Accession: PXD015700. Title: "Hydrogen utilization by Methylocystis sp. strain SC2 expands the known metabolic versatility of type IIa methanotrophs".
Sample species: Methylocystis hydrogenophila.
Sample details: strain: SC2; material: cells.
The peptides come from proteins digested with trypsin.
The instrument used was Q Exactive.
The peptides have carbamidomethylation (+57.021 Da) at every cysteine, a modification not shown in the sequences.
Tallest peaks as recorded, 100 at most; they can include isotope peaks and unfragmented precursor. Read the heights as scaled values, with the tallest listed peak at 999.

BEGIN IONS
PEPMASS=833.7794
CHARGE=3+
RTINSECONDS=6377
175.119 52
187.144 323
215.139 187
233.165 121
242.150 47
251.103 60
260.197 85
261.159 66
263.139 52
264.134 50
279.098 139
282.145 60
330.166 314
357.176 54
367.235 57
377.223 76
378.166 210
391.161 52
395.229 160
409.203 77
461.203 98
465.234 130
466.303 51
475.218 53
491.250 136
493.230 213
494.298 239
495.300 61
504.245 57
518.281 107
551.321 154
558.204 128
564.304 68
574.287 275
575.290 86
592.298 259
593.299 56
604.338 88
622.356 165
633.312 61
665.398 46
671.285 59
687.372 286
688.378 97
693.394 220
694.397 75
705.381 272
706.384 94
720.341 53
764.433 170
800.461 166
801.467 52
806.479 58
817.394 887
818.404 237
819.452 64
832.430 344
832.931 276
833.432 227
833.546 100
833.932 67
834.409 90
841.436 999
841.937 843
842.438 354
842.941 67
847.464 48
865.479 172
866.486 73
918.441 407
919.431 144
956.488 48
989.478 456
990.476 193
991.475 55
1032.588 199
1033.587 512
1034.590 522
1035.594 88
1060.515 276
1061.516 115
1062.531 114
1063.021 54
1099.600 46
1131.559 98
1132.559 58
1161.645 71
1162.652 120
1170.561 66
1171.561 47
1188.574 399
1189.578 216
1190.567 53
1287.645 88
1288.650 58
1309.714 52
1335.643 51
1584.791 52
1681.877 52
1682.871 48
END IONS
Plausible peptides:
1. TIDYVILPPSLVGAAATPSDEELK - almost certain, 99%
Calculated monoisotopic mass: 2498.3156 Da
Matched intensity: 68%
Cleavages seen: 18 of 23
Measured neutral mass: 2498.316 Da
Interpreted peaks:
- y17²⁺, 841.436
- y7, 817.394
- y17²⁺ M+1, 841.937
- y9, 989.478
- y8, 918.441
- y12, 1188.574
- y17²⁺ M+2, 842.438
- a2, 187.144
- b3, 330.166
- b6-H2O, 687.372
- y10, 1060.515
- b5-H2O, 574.287
- b6, 705.381
- b5, 592.298
- internal PPSLV, 494.298
- y7 M+1, 818.404
- y12 M+1, 1189.578
- b4, 493.230
- internal DYV, 378.166
- y9 M+1, 990.476
- b2, 215.139
- b7-H2O, 800.461
- internal LPPS, 395.229
- internal PPSLVG, 551.321
- internal DY, 279.098
- internal IDYV, 491.250
- a4, 465.234
- internal PSDEE, 558.204
- y10 M+1, 1061.516
- y4, 518.281
- y11, 1131.559
- b6-H2O M+1, 688.378
- b6 M+1, 706.384
- y13, 1287.645
- b5-H2O M+1, 575.290
- y2, 260.197
- y7²⁺, 409.203
- a5, 564.304
- y17²⁺ M+3, 842.941
- y12-H2O, 1170.561
- internal PPSLV M+1, 495.300
- y5, 633.312
- internal PPS, 282.145
- internal DY-CO, 251.103
- internal PSDEEL, 671.285
- y13 M+1, 1288.650
- y11 M+1, 1132.559
- b5 M+1, 593.299
- y9 M+2, 991.475
- internal ATPS, 357.176
- b4-H2O, 475.218
- y6, 720.341
- y17, 1681.877
- b7-H2O M+1, 801.467
- internal YV, 263.139
- internal PPS-H2O, 264.134
- y17 M+1, 1682.871
- y12-H2O M+1, 1171.561
- b10, 1099.600